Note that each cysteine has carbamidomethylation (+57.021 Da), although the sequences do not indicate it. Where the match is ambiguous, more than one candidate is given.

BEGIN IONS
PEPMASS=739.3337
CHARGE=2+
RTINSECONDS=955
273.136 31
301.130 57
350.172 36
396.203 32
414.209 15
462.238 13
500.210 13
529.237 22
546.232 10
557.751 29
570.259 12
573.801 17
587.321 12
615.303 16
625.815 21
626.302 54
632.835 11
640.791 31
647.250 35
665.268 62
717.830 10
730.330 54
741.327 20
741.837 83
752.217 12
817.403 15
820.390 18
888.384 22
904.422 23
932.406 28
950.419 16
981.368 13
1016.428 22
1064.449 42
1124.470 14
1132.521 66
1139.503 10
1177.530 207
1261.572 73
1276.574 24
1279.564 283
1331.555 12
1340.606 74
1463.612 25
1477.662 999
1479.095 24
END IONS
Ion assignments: a2 = 273.136 | b2 = 301.130 | b3-H2O = 396.203 | b3 = 414.209 | y3 = 462.238 | b8-NH3^2+ = 500.210 | b4 = 529.237 | precursor-H2O^2+ = 730.330 | b6-H2O = 741.327 | y6 = 820.390 | b7 = 888.384 | y7-NH3 = 932.406 | b8 = 1016.428 | y8 = 1064.449 | y9 = 1177.530 | b10 = 1331.555 | y10 = 1340.606 | precursor = 1477.662
ID: HYLDETEQWEK
Chance of being right: 99%
Chemical formula: C66H92N16O23; Calculated monoisotopic mass: 1476.6521 Da; Precursor mass error: +0.5 ppm; Matched intensity: 62%; Cleavages seen: 8 of 10; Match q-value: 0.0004; Specificity: one end was not made by the enzyme; Order not fixed by the main ion series: T6-E7, W9-E10

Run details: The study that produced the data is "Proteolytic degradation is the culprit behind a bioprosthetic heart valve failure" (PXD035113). The analysed material came from Homo sapiens. Digestion protease: trypsin. Measured on maXis.